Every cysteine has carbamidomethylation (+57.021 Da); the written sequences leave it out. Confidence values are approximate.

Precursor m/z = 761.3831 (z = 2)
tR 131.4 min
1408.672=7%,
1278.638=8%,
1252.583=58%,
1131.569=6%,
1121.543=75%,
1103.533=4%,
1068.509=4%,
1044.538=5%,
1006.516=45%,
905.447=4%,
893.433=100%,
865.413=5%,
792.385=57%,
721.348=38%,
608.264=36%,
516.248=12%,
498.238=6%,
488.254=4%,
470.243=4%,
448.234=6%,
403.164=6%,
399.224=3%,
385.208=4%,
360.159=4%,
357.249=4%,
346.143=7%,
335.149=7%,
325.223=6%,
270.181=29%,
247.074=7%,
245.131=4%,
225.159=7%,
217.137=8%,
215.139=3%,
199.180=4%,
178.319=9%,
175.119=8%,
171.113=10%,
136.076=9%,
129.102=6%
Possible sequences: {"LGVMDLTAICLCR": "almost certain"}
Chemical formula: C63H112N18O19S3; Calculated monoisotopic mass: 1520.7513 Da; Precursor mass error: +0.2 ppm; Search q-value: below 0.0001; Residues whose order the peaks leave open: none
Fragment matches: y(7) at 893.433; y(9) at 1121.543; y(10) at 1252.583; y(6) at 792.385; y(8) at 1006.516; y(5) at 721.348; y(4) at 608.264; b(3) at 270.181; b(5) at 516.248; b(2) at 171.113; y(1) at 175.119; y(12) at 1408.672; int. MD at 247.074; y(2) at 335.149; int. VMD at 346.143; y(3) at 448.234; int. GVMD at 403.164; b(5)-18 at 498.238; y(9)-18 at 1103.533; a(5) at 488.254; int. MDL at 360.159; int. LT at 215.139

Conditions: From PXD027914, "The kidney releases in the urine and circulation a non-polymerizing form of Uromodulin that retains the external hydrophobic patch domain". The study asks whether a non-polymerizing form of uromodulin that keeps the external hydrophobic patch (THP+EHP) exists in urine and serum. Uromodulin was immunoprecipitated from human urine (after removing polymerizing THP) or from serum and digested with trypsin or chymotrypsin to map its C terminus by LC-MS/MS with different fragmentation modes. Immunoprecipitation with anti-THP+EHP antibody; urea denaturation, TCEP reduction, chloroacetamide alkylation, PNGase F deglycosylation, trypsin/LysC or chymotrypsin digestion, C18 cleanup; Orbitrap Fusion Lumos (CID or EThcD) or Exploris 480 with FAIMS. Sample details: organism: Homo sapiens; method: Orbitrap Fusion Lumos, trypsin digest, EThcD. Proteolysis: trypsin. The data were collected using HCD fragmentation.